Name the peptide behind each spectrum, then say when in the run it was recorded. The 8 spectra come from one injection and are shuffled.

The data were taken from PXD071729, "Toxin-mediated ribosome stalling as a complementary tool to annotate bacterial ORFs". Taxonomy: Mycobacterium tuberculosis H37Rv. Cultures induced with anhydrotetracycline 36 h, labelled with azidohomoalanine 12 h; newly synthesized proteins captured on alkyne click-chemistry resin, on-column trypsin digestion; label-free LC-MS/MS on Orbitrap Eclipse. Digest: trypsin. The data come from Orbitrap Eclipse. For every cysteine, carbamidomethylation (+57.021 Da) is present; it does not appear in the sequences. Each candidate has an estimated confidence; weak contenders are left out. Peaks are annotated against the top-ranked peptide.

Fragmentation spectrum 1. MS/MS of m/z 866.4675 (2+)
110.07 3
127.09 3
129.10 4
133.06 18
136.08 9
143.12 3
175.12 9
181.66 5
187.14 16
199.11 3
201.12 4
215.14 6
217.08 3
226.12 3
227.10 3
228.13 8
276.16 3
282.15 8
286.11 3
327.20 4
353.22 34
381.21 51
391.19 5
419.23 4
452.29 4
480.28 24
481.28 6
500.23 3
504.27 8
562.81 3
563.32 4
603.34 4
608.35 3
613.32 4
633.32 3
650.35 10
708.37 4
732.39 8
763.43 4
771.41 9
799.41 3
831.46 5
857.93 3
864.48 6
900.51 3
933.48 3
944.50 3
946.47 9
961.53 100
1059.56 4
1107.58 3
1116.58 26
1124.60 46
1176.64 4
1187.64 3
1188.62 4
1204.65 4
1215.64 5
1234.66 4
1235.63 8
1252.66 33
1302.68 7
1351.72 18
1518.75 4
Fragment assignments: 175.12 = y1 +R, 563.32 = y5, 650.35 = y6 +S, 763.43 = y7 +L, 864.48 = y8 +T, 961.53 = y9 +P, 1124.60 = y10 +Y, 562.81 = y10(2+), 1252.66 = y11 +Q, 1351.72 = y12 +V, 282.15 = b3 +[Gln->pyro-Glu]-QVA, 381.21 = b4 +V, 480.28 = b5 +V, 608.35 = b6 +Q, 771.41 = b7 +Y, 633.32 = y6-17, 944.50 = y9-17, 1107.58 = y10-17, 1235.63 = y11-17, 353.22 = a4, 452.29 = a5, 199.11 = int. PT, 201.12 = int. LS, 228.13 = int. VQ, 327.20 = int. VVQ, 136.08 = Y immonium
Possible identities:
#1 [Gln->pyro-Glu]-QVAVVQYPTLSTSTVR, probability 99%
Looks chimeric with: TLSESVGLDVEVIDEK [z=2] - 215.14 = b2, 276.16 = y2, 504.27 = y4, 603.34 = y5, 946.47 = y8, 1059.56 = y9, 1116.58 = y10, 1302.68 = y12, 1518.75 = y14
RT: 92.1 min

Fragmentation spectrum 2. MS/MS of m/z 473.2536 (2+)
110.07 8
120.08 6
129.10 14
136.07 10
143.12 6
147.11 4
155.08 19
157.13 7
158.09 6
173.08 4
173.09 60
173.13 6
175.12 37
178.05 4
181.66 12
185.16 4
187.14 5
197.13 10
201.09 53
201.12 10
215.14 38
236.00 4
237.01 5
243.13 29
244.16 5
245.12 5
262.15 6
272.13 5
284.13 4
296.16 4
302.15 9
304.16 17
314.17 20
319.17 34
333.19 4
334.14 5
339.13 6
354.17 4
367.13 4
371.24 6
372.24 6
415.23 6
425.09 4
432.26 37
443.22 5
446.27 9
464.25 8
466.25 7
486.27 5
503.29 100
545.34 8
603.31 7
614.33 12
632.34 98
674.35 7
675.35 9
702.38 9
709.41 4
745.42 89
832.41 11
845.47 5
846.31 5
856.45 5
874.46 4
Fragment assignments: 175.12 = y1 +R, 262.15 = y2 +S, 319.17 = y3 +G, 432.26 = y4 +L, 503.29 = y5 +A, 632.34 = y6 +E, 745.42 = y7 +L, 874.46 = y8 +E, 201.09 = b2 +AE, 314.17 = b3 +L, 443.22 = b4 +E, 158.09 = y1-17, 245.12 = y2-17, 302.15 = y3-17, 415.23 = y4-17, 486.27 = y5-17, 614.33 = y6-18, 856.45 = y8-18, 296.16 = b3-18, 173.09 = a2, 464.25 = prec-18(2+), 215.14 = int. EL-28, 243.13 = int. EL
Possible identities:
#1 AELEALGSR, probability 99%
RT: 48.7 min

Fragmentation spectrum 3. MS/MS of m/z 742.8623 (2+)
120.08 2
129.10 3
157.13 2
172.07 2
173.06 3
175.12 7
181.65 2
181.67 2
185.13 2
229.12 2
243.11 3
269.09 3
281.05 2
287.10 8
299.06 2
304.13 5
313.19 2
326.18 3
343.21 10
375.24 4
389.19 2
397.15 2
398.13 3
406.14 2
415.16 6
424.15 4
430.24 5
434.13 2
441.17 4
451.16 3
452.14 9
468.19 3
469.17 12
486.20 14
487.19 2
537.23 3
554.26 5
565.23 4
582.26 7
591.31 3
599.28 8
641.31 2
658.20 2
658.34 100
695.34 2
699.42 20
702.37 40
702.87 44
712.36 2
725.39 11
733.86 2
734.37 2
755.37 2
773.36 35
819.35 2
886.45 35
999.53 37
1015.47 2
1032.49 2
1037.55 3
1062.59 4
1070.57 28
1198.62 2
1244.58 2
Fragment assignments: 175.12 = y1 +R, 343.21 = y3 +PA, 430.24 = y4 +S, 658.34 = y6 +PM, 773.36 = y7 +D, 886.45 = y8 +I, 999.53 = y9 +L, 1070.57 = y10 +A, 1198.62 = y11 +Q, 173.06 = b2 +DG, 287.10 = b3 +N, 415.16 = b4 +Q, 486.20 = b5 +A, 599.28 = b6 +L, 712.36 = b7 +I, 326.18 = y3-17, 641.31 = y6-17, 269.09 = b3-18, 397.15 = b4-18, 398.13 = b4-17, 468.19 = b5-18, 469.17 = b5-17, 582.26 = b6-17, 695.34 = b7-17, 733.86 = prec-18(2+), 157.13 = int. AL-28, 172.07 = int. GN, 185.13 = int. AL, 229.12 = int. ID, 243.11 = int. NQ, 313.19 = int. QAL, 734.37 = prec-18(2+) iso1
Possible identities:
#1 DGNQALIDPMSPAR, probability 99%
RT: 70.5 min

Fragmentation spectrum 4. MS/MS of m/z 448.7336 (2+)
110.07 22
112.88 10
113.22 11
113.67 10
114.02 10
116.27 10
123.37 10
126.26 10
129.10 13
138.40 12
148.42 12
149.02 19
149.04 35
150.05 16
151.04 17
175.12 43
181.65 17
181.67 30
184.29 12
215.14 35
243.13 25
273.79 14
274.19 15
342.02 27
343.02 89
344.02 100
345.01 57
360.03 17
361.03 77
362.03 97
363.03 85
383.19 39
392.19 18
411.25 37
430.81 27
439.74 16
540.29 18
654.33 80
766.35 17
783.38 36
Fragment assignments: 175.12 = y1 +R, 274.19 = y2 +V, 411.25 = y3 +H, 540.29 = y4 +E, 654.33 = y5 +N, 783.38 = y6 +E, 392.19 = y6(2+), 243.13 = b2 +LE, 766.35 = y6-17, 383.19 = y6-18(2+), 215.14 = a2, 110.07 = H immonium
Possible identities:
#1 LENEHVR, probability 99%
RT: 19.3 min

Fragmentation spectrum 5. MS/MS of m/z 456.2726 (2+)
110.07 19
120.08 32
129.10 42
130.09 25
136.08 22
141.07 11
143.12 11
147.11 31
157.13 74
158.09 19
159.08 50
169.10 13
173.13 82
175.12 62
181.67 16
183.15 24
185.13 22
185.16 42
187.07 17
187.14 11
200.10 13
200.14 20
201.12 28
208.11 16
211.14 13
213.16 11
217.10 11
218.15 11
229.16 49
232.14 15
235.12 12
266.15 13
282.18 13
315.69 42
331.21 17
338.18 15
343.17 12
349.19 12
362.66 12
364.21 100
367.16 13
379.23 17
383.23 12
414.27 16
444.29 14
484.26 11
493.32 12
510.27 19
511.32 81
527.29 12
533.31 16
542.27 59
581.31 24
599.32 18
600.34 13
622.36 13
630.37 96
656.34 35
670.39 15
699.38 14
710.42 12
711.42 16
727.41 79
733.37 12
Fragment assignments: 147.11 = y1 +K, 218.15 = y2 +A, 349.19 = y3 +M, 533.31 = y5 +AI, 630.37 = y6 +P, 315.69 = y6(2+), 727.41 = y7 +P, 364.21 = y7(2+), 185.13 = b2 +AL, 282.18 = b3 +P, 379.23 = b4 +P, 129.10 = y1-18, 130.09 = y1-17, 200.14 = y2-18, 201.12 = y2-17, 157.13 = a2, 266.15 = int. PPA, 484.26 = int. PAIMA, 510.27 = int. PPAIM, 581.31 = int. PPAIMA
Possible identities:
#1 ALPPAIMAK, probability 99%
RT: 63.3 min

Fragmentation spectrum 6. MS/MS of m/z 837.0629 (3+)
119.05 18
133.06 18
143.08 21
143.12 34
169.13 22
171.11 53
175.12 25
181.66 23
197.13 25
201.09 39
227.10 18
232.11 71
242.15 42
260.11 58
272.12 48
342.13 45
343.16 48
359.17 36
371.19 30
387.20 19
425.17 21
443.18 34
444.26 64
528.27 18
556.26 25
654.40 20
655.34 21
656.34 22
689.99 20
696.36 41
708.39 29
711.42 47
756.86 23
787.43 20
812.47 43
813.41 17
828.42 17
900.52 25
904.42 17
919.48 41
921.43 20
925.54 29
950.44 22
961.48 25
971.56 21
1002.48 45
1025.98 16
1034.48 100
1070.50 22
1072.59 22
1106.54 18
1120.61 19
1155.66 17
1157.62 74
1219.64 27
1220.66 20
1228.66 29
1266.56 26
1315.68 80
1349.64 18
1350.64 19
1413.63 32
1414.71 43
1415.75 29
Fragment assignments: 950.44 = y8, 1106.54 = y10 +GV, 1266.56 = y11 +C, 1413.63 = y12 +F, 756.86 = y13(2+) +V, 921.43 = y16(2+) +DTI, 1034.48 = y18(2+) +PE, 171.11 = b2 +VA, 242.15 = b3 +A, 371.19 = b4 +E, 1349.64 = y12-64, 1002.48 = y18-64(2+), 1025.98 = y18-17(2+), 143.12 = a2, 272.12 = int. AAE, 342.13 = int. PED, 343.16 = int. AAEA, 443.18 = int. PEDT, 556.26 = int. PEDTI, 655.34 = int. PEDTIV, 1350.64 = y12-64 iso1
Possible identities:
#1 VAAEAPEDTIVFCGVHFM[Oxidation]AETAK, probability 99%
RT: 94.9 min

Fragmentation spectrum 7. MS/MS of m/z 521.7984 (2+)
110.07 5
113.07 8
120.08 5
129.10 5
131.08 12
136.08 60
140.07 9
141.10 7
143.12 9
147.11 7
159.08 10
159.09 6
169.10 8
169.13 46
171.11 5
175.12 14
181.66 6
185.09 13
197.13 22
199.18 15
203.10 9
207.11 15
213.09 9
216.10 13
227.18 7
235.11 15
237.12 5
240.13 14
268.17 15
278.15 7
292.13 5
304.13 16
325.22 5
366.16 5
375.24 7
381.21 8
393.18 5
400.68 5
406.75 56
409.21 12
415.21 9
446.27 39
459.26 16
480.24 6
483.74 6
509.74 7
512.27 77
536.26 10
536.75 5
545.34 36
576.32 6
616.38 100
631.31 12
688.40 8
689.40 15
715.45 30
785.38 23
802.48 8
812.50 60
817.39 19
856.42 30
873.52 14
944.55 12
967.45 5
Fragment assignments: 175.12 = y1 +R, 375.24 = y3 +LS, 446.27 = y4 +A, 545.34 = y5 +V, 616.38 = y6 +A, 715.45 = y7 +V, 812.50 = y8 +P, 406.75 = y8(2+), 213.09 = b2-18, 409.21 = b4-18, 203.10 = a2, 268.17 = int. PVA
Possible identities:
#1 ETPVAVALSR, probability 99%
Looks chimeric with: GTYAVSQACIPHMK [z=3] - 147.11 = y1, 159.08 = b2, 278.15 = y2, 415.21 = y3, 512.27 = y4, 785.38 = y6, 856.42 = y7
RT: 64.1 min

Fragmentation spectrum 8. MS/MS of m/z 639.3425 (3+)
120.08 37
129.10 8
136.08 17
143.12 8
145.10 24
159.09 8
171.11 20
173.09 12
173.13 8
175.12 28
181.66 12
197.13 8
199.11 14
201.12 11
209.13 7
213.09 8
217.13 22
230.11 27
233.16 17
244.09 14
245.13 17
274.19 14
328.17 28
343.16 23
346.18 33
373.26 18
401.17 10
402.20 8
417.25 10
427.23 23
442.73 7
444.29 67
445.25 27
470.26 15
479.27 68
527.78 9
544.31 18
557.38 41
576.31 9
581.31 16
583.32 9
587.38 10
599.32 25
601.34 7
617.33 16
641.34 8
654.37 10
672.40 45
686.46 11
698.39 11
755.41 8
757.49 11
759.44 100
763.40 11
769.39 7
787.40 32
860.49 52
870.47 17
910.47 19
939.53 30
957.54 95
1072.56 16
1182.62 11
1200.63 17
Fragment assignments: 175.12 = y1 +R, 274.19 = y2 +V, 373.26 = y3 +V, 444.29 = y4 +A, 557.38 = y5 +I, 672.40 = y6 +D, 759.44 = y7 +S, 860.49 = y8 +T, 957.54 = y9 +P, 479.27 = y9(2+), 1072.56 = y10 +D, 1200.63 = y12 +GA, 173.09 = b2 +TA, 617.33 = b6, 939.53 = y9-18, 470.26 = y9-18(2+), 527.78 = y10-18(2+), 1182.62 = y12-18, 641.34 = y13-18(2+), 599.32 = b6-18, 698.39 = b7-18, 755.41 = b8-18, 145.10 = a2, 143.12 = int. AV-28, 171.11 = int. AV, 173.13 = int. TV-28, 199.11 = int. PT, 201.12 = int. TV, 213.09 = int. DP, 217.13 = int. PF-28, 244.09 = int. GAD, 245.13 = int. PF, 328.17 = int. PFT-18, 343.16 = int. VGAD, 346.18 = int. PFT, 401.17 = int. DPTS, 445.25 = int. PFTV, 544.31 = int. PFTVV, 601.34 = int. PFTVVG, 120.08 = F immonium
Possible identities:
#1 TAPFTVVGADPTSDIAVVR, probability 99%
RT: 95.2 min